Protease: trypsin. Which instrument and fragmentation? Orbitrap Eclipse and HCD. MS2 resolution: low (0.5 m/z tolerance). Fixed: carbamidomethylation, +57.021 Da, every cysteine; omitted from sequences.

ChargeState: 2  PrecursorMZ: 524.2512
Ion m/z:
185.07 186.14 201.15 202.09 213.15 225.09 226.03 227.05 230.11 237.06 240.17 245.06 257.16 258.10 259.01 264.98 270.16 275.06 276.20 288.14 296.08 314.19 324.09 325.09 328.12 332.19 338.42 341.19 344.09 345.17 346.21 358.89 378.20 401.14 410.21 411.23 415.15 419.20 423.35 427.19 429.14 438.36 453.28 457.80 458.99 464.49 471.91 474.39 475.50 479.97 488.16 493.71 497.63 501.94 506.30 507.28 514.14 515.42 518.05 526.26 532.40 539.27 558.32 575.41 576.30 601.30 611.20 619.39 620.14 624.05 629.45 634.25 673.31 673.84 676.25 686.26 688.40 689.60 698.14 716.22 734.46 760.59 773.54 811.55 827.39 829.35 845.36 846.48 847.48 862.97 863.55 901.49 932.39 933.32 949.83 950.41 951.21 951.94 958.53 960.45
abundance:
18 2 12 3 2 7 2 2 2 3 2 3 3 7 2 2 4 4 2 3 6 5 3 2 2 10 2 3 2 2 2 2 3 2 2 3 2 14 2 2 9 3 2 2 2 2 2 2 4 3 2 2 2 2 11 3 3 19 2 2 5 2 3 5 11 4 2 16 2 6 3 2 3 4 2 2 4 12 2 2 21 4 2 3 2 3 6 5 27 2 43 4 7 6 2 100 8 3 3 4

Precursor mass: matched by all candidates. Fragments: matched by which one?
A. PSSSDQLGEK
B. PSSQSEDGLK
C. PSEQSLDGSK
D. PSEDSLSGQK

D
Count of matched b and y ions: 11 for A, 6 for B, 7 for C and 16 for D.

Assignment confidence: almost certain
Identified fragments:
b(2)	185.07
y(2)-H2O	257.16
b(3)-H2O	296.08
y(3)	332.19
b(4)-H2O	411.23
y(4)	419.20
b(4)	429.14
p-H2O++	515.42
y(5)	532.40
b(6)-H2O	611.20
y(6)	619.39
y(7)	734.46
y(8)-H2O	845.36
y(8)	863.55
b(9)	901.49
y(9)-H2O	932.39
y(9)	950.41